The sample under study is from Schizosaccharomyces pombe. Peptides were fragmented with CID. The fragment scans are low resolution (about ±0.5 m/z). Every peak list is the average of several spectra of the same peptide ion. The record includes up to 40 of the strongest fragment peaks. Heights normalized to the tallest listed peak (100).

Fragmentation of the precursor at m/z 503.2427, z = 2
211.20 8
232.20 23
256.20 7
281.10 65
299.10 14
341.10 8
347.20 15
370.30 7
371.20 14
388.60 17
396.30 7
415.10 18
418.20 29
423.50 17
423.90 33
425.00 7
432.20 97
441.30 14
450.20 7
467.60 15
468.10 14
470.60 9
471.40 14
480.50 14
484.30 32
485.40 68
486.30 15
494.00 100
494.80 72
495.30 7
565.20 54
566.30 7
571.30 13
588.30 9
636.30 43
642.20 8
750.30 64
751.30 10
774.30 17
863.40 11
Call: AALNAM(ox)ADGR
Match probability: 99%
Also possible: nothing close
Intensity explained: 53%
Backbone bonds with an ion: 7 of 9
From protein: Dihydrolipoyllysine-residue acetyltransferase component of pyruvate dehydrogenase complex, mitochondrial (lat1, O59816)
Location: 297-306
Protein's organism: Schizosaccharomyces pombe
Order not shown by the fragments: G9-R10
Identified fragments:
y(2): 232.20
b(3): 256.20
y(3): 347.20
b(4): 370.30
y(4): 418.20
y(8)++: 432.20
b(5): 441.30
parent-H2O++: 494.00
y(5): 565.20
y(5) isotope: 566.30
b(6)-NH3: 571.30
b(6): 588.30
y(6): 636.30
b(7)-NH3: 642.20
y(7): 750.30
y(7) isotope: 751.30
b(8): 774.30
y(8): 863.40